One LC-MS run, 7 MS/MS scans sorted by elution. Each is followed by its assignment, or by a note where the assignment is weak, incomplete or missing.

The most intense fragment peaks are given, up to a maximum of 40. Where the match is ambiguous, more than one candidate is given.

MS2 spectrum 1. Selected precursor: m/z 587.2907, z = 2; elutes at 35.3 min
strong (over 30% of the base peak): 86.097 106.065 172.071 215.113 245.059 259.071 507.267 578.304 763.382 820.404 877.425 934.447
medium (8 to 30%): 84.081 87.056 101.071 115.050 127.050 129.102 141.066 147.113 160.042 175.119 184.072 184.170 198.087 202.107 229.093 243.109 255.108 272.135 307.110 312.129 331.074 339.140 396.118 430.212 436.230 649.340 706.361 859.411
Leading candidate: LSNPAETDGAAK
Reliability: tentative
Annotation:
147.113  y1
859.411  y9
430.212  y9^2
129.102  y1-H2O
84.081  immonium K-NH3
86.097  immonium L/I
87.056  immonium N

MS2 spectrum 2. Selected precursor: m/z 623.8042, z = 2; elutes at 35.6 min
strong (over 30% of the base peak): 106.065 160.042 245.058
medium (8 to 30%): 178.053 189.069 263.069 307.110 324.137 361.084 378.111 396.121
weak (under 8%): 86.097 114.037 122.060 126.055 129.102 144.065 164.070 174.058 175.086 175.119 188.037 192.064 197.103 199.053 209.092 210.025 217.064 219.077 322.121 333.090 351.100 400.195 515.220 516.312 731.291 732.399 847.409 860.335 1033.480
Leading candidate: GRADDTDEVIR
Reliability: good
Formula: C49H83N17O21
Mass error: -0.9 ppm
Share of listed intensity explained: 10%
Taxon: Mycolicibacterium smegmatis
Annotation:
175.119  y1
516.312  y4
847.409  y7
1033.480  y9
400.195  b4
515.220  b5
731.291  b7
860.335  b8
197.103  b2-NH3
86.097  immonium L/I

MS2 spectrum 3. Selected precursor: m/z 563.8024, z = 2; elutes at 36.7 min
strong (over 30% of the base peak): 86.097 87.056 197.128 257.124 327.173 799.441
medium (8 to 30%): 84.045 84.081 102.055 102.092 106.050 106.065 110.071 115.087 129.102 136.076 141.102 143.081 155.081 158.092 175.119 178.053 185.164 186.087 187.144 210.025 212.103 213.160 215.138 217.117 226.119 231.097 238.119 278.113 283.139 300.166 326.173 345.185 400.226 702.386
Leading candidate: AANAPGATLGQR
Reliability: good
Formula: C46H79N17O16
Mass error: +1.0 ppm
Share of listed intensity explained: 63%
Annotation:
175.119  y1
702.386  y7
799.441  y8
400.226  y8^2
143.081  b2
257.124  b3
158.092  y1-NH3
115.087  a2
155.081  internal PG
186.087  internal AN
187.144  internal TL-CO
197.128  internal TL-H2O
215.138  internal TL
226.119  internal APG
283.139  internal NAP
84.045  immonium Q-NH3
86.097  immonium L/I
87.056  immonium N

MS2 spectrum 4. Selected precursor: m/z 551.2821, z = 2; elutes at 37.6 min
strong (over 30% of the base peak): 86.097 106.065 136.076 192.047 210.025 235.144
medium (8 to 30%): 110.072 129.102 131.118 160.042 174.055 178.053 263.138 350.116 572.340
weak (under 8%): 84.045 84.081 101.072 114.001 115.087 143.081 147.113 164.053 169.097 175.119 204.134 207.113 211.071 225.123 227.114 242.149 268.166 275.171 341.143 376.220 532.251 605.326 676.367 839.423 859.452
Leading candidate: YVYATGTAAGK
Reliability: firm
Formula: C50H76N12O16
Mass error: -0.5 ppm
Share of listed intensity explained: 26%
Taxon: Mycolicibacterium smegmatis
Annotation:
147.113  y1
204.134  y2
275.171  y3
605.326  y7
676.367  y8
839.423  y9
263.138  b2
129.102  y1-H2O
235.144  a2
84.081  immonium K-NH3
136.076  immonium Y

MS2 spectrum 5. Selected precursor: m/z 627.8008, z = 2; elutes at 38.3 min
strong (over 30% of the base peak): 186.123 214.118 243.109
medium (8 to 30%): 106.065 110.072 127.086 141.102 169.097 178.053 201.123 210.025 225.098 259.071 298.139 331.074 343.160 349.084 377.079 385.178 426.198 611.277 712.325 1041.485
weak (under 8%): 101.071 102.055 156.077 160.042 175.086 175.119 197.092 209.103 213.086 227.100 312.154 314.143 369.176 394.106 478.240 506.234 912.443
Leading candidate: NVETVTPEAAHS
Reliability: firm
Formula: C52H83N15O21
Mass error: -1.4 ppm
Share of listed intensity explained: 64%
Taxon: Mycolicibacterium smegmatis
Annotation:
243.109  y2
314.143  y3
385.178  y4
611.277  y6
712.325  y7
912.443  y9
1041.485  y10
214.118  b2
343.160  b3
225.098  y2-H2O
197.092  b2-NH3
426.198  b4-H2O
186.123  a2
201.123  internal TV
209.103  internal AH
227.100  internal PE
298.139  internal PEA
369.176  internal PEAA
506.234  internal PEAAH
102.055  immonium E
110.072  immonium H

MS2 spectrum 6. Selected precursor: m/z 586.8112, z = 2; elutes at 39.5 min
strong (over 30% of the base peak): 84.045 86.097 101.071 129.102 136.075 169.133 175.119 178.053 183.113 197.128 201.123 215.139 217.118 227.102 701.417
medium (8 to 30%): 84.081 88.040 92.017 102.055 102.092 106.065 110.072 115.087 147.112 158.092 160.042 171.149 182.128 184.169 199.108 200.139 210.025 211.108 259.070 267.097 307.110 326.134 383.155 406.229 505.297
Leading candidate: EVDGAPVVTSAK
Reliability: good
Formula: C50H85N13O19
Mass error: -0.5 ppm
Share of listed intensity explained: 32%
Taxon: Mycolicibacterium smegmatis
Annotation:
147.112  y1
406.229  y4
505.297  y5
701.417  y7
129.102  y1-H2O
200.139  y2-H2O
211.108  b2-H2O
326.134  b3-H2O
383.155  b4-H2O
102.055  a1
201.123  a2
84.045  immonium E-H2O
84.081  immonium K-NH3
88.040  immonium D

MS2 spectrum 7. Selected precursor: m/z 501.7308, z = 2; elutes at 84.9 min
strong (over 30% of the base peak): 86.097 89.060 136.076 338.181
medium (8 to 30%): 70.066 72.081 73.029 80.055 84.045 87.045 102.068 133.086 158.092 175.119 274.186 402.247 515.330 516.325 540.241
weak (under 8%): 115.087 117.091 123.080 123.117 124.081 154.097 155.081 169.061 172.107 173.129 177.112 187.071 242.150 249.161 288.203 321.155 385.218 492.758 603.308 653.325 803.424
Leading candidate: EGYISDYR
Reliability: firm
Formula: C44H63N11O16
Mass error: +1.6 ppm
Share of listed intensity explained: 45%
Taxon: Mycolicibacterium smegmatis
Annotation:
175.119  y1
338.181  y2
540.241  y4
653.325  y5
187.071  b2
158.092  y1-NH3
321.155  y2-NH3
169.061  b2-H2O
84.045  immonium E-H2O
86.097  immonium L/I
136.076  immonium Y

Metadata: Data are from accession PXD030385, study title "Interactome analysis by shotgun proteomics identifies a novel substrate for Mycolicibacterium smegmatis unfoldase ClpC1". The sample analysed here came from Mycolicibacterium smegmatis MC2 155. Anti-FLAG co-IP, SDS-PAGE, in-gel DTT/iodoacetamide and trypsin digestion, C18 desalting; Ultimate 3000 nano-LC, 150-min gradient, Q Exactive Orbitrap, data-dependent top10 HCD. The sample: strain: MC2155; treatment: anti-FLAG co-immunoprecipitation. Digestion enzyme: trypsin. What were the spectra measured on? Q Exactive.